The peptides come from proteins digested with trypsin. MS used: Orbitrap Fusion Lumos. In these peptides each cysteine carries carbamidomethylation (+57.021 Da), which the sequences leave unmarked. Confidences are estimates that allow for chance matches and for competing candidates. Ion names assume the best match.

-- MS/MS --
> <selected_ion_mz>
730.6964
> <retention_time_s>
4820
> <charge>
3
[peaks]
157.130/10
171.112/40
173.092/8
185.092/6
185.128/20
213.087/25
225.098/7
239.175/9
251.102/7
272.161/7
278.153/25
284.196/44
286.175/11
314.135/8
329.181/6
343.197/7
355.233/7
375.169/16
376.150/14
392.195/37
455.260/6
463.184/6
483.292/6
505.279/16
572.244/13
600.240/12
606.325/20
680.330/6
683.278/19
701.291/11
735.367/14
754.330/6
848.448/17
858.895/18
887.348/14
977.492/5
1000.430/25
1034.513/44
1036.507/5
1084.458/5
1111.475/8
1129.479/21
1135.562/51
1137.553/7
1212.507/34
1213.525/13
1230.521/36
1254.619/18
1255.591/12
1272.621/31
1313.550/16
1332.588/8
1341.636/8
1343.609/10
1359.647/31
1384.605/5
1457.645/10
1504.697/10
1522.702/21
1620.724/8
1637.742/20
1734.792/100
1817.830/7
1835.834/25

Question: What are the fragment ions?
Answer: b2 at 171.112, int AT at 173.092, int PD-CO at 185.092, int LA at 185.128, int PD at 213.087, int SH at 225.098, int YS at 251.102, y2 at 278.153, b3 at 284.196, int LAT at 286.175, int TPD at 314.135, int TLN at 329.181, b4 at 355.233, y3-NH3 at 375.169, int PDY at 376.150, y3 at 392.195, int PDYS at 463.184, y4 at 505.279, int PDYSH at 600.240, y5 at 606.325, y12(2+) at 680.330, int PDYSHT at 701.291, y6 at 735.367, y7 at 848.448, y15-H2O(2+) at 858.895, y8 at 977.492, y9 at 1034.513, y10 at 1135.562, y11-H2O at 1254.619, y11-NH3 at 1255.591, y11 at 1272.621, y12-H2O at 1341.636, y12 at 1359.647, y13-H2O at 1504.697, y13 at 1522.702, y14-NH3 at 1620.724, y14 at 1637.742, y15 at 1734.792, y16-H2O at 1817.830, y16 at 1835.834

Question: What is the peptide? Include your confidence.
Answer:
1) GILATPDYSHTGELETLNMK | 0.99

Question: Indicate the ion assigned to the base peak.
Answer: The peak at m/z 1734.792 is the ion y15, which here means the last 15 residues (PDYSHTGELETLNMK), charge 1+.

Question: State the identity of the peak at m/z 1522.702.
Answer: The identity of the m/z 1522.702 peak is y13: the last 13 residues (YSHTGELETLNMK), charge 1+.

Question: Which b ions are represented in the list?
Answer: b2, b3 and b4.